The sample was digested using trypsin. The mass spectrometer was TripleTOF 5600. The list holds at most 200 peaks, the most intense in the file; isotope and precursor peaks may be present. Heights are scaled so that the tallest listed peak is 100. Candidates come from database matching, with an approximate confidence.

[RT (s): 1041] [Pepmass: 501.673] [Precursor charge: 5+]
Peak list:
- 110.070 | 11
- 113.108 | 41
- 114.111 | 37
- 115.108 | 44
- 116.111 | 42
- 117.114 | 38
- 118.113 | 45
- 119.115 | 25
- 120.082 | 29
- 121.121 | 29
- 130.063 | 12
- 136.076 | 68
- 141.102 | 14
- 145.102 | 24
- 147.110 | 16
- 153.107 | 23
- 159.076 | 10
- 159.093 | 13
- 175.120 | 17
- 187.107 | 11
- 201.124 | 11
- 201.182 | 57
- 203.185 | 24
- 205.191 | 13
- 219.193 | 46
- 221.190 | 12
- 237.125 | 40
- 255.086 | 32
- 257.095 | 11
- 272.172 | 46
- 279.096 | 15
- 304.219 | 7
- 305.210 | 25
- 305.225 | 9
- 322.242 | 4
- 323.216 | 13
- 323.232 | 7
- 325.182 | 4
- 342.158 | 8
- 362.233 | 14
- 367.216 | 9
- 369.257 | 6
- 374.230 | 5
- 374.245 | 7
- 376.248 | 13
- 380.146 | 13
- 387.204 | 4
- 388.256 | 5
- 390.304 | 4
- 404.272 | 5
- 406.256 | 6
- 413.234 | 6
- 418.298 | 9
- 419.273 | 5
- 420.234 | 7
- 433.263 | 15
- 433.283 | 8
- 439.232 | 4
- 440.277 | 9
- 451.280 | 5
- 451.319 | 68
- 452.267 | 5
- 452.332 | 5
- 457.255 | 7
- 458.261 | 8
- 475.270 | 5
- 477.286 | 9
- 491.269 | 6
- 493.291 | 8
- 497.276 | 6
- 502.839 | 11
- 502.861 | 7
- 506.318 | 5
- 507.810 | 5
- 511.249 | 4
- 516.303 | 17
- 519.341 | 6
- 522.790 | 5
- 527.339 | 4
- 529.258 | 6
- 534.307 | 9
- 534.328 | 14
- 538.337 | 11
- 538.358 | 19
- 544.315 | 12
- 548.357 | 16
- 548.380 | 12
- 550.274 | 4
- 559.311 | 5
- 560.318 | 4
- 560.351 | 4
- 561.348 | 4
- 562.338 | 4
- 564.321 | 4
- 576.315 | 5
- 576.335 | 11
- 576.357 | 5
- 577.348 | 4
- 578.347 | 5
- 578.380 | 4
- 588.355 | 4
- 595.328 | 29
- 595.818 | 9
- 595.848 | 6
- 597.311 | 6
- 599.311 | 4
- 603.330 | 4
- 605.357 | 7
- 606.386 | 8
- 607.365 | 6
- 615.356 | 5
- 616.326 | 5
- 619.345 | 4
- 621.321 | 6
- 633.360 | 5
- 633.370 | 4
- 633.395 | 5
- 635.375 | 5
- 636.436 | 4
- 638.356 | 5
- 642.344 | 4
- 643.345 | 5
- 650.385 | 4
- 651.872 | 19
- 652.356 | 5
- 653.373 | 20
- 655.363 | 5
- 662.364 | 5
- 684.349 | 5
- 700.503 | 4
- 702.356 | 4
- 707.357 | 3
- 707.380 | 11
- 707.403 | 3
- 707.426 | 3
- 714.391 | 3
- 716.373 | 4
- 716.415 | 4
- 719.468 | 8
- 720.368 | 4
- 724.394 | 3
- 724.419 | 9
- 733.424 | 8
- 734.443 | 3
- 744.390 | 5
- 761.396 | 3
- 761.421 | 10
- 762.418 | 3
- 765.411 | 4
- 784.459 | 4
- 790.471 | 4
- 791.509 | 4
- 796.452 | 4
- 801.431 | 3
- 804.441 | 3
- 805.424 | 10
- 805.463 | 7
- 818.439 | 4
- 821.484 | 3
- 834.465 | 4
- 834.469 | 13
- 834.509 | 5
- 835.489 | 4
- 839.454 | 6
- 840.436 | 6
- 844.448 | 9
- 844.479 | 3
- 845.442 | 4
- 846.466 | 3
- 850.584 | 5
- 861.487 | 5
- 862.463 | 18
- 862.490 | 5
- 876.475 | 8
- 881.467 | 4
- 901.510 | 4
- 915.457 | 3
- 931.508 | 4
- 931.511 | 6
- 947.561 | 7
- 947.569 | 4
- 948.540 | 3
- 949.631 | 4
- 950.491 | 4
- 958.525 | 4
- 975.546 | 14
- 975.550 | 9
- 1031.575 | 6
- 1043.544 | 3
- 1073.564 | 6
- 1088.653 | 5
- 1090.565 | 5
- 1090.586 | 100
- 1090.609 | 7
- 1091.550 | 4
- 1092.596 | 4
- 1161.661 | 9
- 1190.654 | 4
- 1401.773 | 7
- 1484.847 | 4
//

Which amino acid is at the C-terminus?
Residue: lysine (K).

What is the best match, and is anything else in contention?
[+304.2054]-RDGQTLN[+0.9840]VLVTYDAN[+0.9840]SK[+304.2054] - 0.98

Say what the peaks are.
1090.586 [b7]; 136.076 [imm(Y)]; 451.319 [y1]; 118.113 [tag reporter]; 115.108 [tag reporter]; 116.111 [tag reporter]; 113.108 [tag reporter]; 117.114 [tag reporter]; 114.111 [tag reporter]; 121.121 [tag reporter]; 595.328 [b8^2]; 305.210 [intact tag]; 119.115 [tag reporter]; 653.373 [y3]; 538.358 [y2]; 651.872 [b9^2]; 862.463 [b5]; 380.146 [int. TYD]; 834.469 [a5]; 576.335 [b2]; 707.380 [y4-NH3]; 761.421 [b4]; 844.448 [b5-H2O]; 975.550 [b6]; 724.419 [y4]; 733.424 [a4]; 605.357 [a3]; 947.561 [a6]; 1401.773 [b10]; 839.454 [y5]; 1073.564 [b7-NH3]; 635.375 [y3-H2O]; 615.356 [b3-H2O]; 559.311 [b2-NH3]; 633.360 [b3]; 616.326 [b3-NH3]; 643.345 [b9-NH3^2]; 744.390 [b4-NH3]; 958.525 [b6-NH3]; 765.411 [y11^2]; 1484.847 [b11-H2O]; 762.418 [b4 13C]